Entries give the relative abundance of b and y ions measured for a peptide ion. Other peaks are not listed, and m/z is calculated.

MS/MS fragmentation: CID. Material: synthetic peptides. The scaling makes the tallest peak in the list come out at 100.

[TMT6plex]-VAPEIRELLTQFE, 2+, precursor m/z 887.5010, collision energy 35
329.239 48 b1
400.276 62 b2
448.282 9 b6++
497.328 6 b3
512.803 14 b7++
524.235 2 y4
569.345 12 b8++
574.819 1 y9++
625.887 21 b9++
626.371 92 b4
637.319 5 y5
639.340 13 y10++
676.411 16 b10++
687.867 5 y11++
723.385 13 y12++
739.455 22 b5
740.440 40 b11++
750.403 15 y6
813.974 74 b12++
895.556 3 b6
1024.599 9 b7
1035.547 15 y8
1137.683 14 b8
1148.631 100 y9
1250.767 22 b9
1277.674 8 y10
1374.726 90 y11
1445.763 77 y12

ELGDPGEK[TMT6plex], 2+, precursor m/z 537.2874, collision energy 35
243.134 2 b2
330.200 100 y4++
376.276 35 y1
387.713 5 y5++
415.182 17 b4
416.224 9 y6++
472.766 1 y7++
505.318 15 y2
512.235 1 b5
562.340 13 y3
659.393 91 y4
698.299 4 b7
774.419 2 y5
831.441 8 y6

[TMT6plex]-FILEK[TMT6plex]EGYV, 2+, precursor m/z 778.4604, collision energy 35
377.239 26 b1
490.323 22 b2
545.357 17 b5++
603.407 16 b3
609.879 72 b6++
638.389 50 b7++
719.921 100 b8++
732.449 26 b4
824.472 26 y5
953.514 18 y6
1066.598 31 y7
1089.707 2 b5
1179.682 25 y8

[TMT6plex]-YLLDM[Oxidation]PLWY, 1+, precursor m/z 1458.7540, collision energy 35
506.318 8 b2
578.297 2 y4
619.402 10 b3
725.333 1 y5
734.429 100 b4
881.464 41 b5
978.517 3 b6
1066.528 4 y8
1091.601 38 b7
1277.680 97 b8

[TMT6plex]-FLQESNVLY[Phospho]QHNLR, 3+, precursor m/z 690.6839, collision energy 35
201.627 1 y3++
270.156 3 y4++
288.203 5 y2
377.239 13 b1
402.246 22 y3
455.700 16 y6++
490.323 37 b2
512.242 46 y7++
539.305 43 y4
561.776 37 y8++
618.381 44 b3
662.314 67 y10++
667.363 46 y5
726.835 6 y11++
747.424 39 b4
790.865 2 y12++
834.456 26 b5
847.406 5 y13++
891.924 36 b12++
910.393 100 y6
948.499 90 b6
1023.477 85 y7
1047.567 46 b7
1122.546 9 y8
1160.651 12 b8
1236.589 2 y9
1323.620 2 y10
1403.681 2 b9
1531.740 2 b10

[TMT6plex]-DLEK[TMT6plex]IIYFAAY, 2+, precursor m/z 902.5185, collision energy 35
345.197 3 b1
458.281 2 b2
529.337 15 b5++
585.879 33 b6++
587.324 6 b3
667.410 49 b7++
730.424 1 y10++
740.944 64 b8++
747.371 1 y6
776.463 100 b9++
811.982 84 b10++
944.582 2 b4
1057.666 4 b5
1170.750 6 b6
1217.713 2 y8
1333.813 3 b7
1459.840 1 y10